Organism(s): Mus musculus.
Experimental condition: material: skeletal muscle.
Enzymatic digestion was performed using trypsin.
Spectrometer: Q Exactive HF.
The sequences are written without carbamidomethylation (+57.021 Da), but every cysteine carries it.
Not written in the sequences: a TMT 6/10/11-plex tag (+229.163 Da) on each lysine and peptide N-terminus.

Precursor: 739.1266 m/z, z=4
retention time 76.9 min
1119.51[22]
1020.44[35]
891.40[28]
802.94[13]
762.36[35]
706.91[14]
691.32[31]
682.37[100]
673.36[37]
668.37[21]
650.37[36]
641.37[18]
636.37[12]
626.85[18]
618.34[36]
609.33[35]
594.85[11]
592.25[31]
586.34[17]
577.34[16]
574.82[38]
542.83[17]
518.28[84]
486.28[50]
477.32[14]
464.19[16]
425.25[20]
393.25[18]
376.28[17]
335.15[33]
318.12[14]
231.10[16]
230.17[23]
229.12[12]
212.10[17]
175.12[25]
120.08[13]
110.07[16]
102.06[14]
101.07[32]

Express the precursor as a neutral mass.
Take the m/z, subtract 1.00728, multiply what remains by 4, and you get 2952.477 Da.

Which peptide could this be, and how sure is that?
KM[Oxidation]DADLSQLQTEVEEAVQECR
Confidence: 99%

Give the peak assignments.
m/z 175.12: y1
m/z 335.15: y2
m/z 464.19: y3
m/z 592.25: y4
m/z 691.32: y5
m/z 762.36: y6
m/z 891.40: y7
m/z 1020.44: y8
m/z 1119.51: y9
m/z 425.25: b3^2
m/z 518.28: b5^2
m/z 574.82: b6^2
m/z 618.34: b7^2
m/z 682.37: b8^2
m/z 802.94: b10^2
m/z 318.12: y2-17
m/z 609.33: b7-18^2
m/z 673.36: b8-18^2
m/z 229.12: int DL
m/z 231.10: int TE
m/z 101.07: immonium Q
m/z 102.06: immonium E
m/z 230.17: intact tag

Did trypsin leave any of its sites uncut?
1, on the C-terminal side of K1.

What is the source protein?
Myosin-7 (Myh7, Q91Z83), residues 1729 to 1749.